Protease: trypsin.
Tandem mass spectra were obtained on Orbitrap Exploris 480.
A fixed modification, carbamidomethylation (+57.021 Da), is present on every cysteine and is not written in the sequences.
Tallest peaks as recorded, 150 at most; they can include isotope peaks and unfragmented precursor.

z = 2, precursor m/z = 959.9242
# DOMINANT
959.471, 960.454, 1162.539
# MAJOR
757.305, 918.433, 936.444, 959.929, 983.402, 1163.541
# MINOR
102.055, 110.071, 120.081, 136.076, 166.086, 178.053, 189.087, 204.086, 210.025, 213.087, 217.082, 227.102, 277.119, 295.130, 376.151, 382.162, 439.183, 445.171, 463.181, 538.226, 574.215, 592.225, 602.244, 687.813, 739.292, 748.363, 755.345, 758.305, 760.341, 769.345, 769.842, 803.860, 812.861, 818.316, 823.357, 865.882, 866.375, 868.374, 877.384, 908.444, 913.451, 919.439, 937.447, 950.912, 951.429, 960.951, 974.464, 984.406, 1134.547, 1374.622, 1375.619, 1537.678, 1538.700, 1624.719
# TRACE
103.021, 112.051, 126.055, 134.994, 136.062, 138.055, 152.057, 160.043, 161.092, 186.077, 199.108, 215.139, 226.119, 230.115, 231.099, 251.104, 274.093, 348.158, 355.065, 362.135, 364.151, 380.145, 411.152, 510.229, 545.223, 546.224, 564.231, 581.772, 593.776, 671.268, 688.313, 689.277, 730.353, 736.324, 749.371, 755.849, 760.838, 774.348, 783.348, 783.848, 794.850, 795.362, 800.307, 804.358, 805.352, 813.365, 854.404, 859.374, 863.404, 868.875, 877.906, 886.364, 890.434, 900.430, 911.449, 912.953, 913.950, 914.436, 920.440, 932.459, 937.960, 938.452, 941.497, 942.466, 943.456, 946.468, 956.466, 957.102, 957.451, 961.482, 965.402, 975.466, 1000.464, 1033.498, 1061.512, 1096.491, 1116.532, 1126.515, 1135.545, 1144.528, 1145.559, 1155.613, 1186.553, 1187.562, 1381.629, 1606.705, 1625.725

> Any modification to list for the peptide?
The answer is no.

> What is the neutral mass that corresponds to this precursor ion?
Taking the proton mass 1.00728 off the m/z and then multiplying by 2 gives 1917.834 Da.

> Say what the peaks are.
1162.539: b11
936.444: b9
757.305: y6
983.402: y8
1163.541: b11 isotope
918.433: b9-H2O
217.082: int. SE
136.076: Imm-Y
1374.622: b13
937.447: b9 isotope
277.119: y2-H2O
1537.678: b14
213.087: int. PD
592.225: int. PDYSE
769.345: b14++
376.151: int. PDY
868.374: b16-H2O++
758.305: y6 isotope
984.406: y8 isotope
538.226: b5
865.882: y15++
877.384: b16++
189.087: b2
919.439: b9-H2O isotope
803.860: b15-H2O++
227.102: int. PE
687.813: b13++
812.861: b15++
1375.619: b13 isotope
166.086: y1
382.162: y3
463.181: int. PDYS
120.081: Imm-F
823.357: b8
950.912: p-H2O++
769.842: b14++ isotope
102.055: Imm-E
1624.719: b15
1134.547: a11
439.183: int. PEPD
110.071: Imm-H
760.341: b14-H2O++
908.444: a9
739.292: y6-H2O
602.244: int. PEPDY
295.130: y2
1144.528: b11-H2O
813.365: b15++ isotope
868.875: b16-H2O++ isotope
736.324: b7
804.358: b15-H2O++ isotope
545.223: y4
1033.498: b10
1096.491: y9
688.313: b13++ isotope
1606.705: b15-H2O
161.092: a2
510.229: a5
362.135: int. YSE-H2O
1625.725: b15 isotope
689.277: int. PEPDYS
1381.629: y12
581.772: b11++
938.452: b9 2nd isotope
380.145: int. YSE
199.108: int. PT
546.224: y4 isotope
364.151: y3-H2O
1135.545: a11 isotope
251.104: int. YS
760.838: b14-H2O++ isotope
920.440: b9-H2O 2nd isotope
795.362: a8

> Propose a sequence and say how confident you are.
1. TSPDHPTSLPEPDYSEF (0.99)